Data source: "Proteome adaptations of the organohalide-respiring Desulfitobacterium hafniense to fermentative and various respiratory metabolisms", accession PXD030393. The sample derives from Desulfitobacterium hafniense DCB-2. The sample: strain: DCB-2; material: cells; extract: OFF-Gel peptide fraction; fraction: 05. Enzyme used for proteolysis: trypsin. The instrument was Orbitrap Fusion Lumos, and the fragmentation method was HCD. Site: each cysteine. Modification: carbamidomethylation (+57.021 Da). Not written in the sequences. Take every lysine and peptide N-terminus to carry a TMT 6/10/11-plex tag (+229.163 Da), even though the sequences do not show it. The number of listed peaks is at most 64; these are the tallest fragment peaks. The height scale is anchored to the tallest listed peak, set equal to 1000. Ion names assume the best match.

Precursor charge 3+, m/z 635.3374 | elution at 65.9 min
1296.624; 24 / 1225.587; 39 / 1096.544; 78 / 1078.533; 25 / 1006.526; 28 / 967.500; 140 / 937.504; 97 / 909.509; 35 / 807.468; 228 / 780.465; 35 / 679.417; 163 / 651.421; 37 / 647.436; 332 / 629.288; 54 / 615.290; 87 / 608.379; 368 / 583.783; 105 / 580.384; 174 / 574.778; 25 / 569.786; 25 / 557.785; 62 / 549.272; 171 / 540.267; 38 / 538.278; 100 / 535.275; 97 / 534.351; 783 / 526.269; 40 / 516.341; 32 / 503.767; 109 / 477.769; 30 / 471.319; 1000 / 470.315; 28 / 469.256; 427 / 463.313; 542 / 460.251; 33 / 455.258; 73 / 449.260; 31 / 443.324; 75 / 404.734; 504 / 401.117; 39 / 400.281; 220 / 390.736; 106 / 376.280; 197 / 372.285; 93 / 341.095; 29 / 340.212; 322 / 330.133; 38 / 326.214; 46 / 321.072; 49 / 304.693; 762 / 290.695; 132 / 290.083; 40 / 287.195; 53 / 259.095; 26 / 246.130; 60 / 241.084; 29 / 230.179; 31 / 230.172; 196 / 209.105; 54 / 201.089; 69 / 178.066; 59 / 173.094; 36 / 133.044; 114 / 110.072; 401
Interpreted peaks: 110.072 -> immonium H, 133.044 -> immonium C(cam), 173.094 -> internal AE-28, 201.089 -> internal AE, 209.105 -> internal AH, 230.172 -> intact tag, 241.084 -> internal EE-18, 259.095 -> internal EE, 287.195 -> b1, 290.083 -> internal EC, 304.693 -> b4^2, 321.072 -> internal CC, 330.133 -> internal AEE, 340.212 -> b5^2, 372.285 -> a2, 376.280 -> y1, 400.281 -> b2, 404.734 -> b6^2, 443.324 -> a3, 460.251 -> b7-18^2, 463.313 -> y2, 469.256 -> b7^2, 471.319 -> b3, 516.341 -> y3-18, 534.351 -> y3, 540.267 -> b8-18^2, 549.272 -> b8^2, 580.384 -> a4, 608.379 -> b4, 629.288 -> b9^2, 647.436 -> y4, 651.421 -> a5, 679.417 -> b5, 807.468 -> y5, 909.509 -> a7, 937.504 -> b7, 967.500 -> y6, 1078.533 -> y7-18, 1096.544 -> y7, 1225.587 -> y8, 1296.624 -> y9
Candidate sequences: {"GIAHAEECCLASK": "very strong, 99%"}
PTMs: only the fixed ones
Explained intensity: 85%
Bonds covered: 12 of 12
Species: Desulfitobacterium hafniense
Neutral mass: 1902.990 Da
Residues the ladder does not order: none